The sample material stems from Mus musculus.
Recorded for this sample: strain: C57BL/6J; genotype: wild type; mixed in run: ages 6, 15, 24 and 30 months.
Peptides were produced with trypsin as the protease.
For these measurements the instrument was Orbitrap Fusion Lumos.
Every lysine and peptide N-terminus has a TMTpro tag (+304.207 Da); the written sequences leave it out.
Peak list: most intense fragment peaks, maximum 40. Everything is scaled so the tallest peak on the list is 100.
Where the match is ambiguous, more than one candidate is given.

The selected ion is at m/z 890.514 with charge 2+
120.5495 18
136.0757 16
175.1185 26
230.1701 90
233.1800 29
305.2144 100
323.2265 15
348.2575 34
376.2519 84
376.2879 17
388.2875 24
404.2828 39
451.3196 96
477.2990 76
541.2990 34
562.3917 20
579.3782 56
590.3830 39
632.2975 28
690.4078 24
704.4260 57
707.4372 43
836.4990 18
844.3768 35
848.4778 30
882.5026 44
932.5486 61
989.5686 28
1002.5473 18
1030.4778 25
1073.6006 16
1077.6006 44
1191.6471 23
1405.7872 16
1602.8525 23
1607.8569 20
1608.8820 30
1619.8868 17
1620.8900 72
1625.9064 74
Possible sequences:
* ATLNSGPGAQQK (99%)
Elemental formula: C64[13C]14H132N18[15N]4O24; Backbone bonds with an ion: 10 of 11; Residues whose order the peaks leave open: P7-G8
Peaks accounted for: y1 = 451.3196, y2 = 579.3782, y3 = 707.4372, y6 = 932.5486, y7 = 989.5686, b1 = 376.2519, b2 = 477.2990, b3 = 590.3830, b4 = 704.4260, b6 = 848.4778, b8 = 1002.5473, b9 = 1073.6006, y3-NH3 = 690.4078, a1 = 348.2575, a3 = 562.3917, tag ion = 305.2144